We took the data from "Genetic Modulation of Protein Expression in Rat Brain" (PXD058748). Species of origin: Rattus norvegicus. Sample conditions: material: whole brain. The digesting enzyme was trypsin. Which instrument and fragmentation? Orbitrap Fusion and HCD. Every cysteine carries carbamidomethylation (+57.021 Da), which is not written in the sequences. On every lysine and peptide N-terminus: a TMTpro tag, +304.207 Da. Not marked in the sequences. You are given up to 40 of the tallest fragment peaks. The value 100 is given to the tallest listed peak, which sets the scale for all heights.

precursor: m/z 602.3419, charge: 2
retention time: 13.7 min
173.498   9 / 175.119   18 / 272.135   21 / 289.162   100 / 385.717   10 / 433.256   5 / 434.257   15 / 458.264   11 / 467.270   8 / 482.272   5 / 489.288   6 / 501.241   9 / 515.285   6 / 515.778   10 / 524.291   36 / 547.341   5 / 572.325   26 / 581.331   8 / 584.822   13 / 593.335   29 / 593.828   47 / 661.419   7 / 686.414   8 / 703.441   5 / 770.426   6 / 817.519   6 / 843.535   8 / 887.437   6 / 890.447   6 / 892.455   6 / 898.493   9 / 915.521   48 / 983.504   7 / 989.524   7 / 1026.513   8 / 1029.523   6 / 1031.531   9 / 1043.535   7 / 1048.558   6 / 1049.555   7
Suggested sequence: ELRPDNR [highly likely, 90%]
Modifications: only the fixed ones
Mass error: +0.0 ppm
Share of listed intensity explained: 62%
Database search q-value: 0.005
Peaks accounted for: 175.119 [y1]; 289.162 [y2]; 501.241 [y4]; 770.426 [y6]; 385.717 [y6²⁺]; 434.257 [b1]; 547.341 [b2]; 703.441 [b3]; 915.521 [b5]; 458.264 [b5²⁺]; 515.285 [b6²⁺]; 272.135 [y2-NH3]; 686.414 [b3-NH3]; 898.493 [b5-NH3]; 593.335 [precursor-H2O²⁺]; 593.828 [precursor-NH3²⁺]; 482.272 [internal LRPD]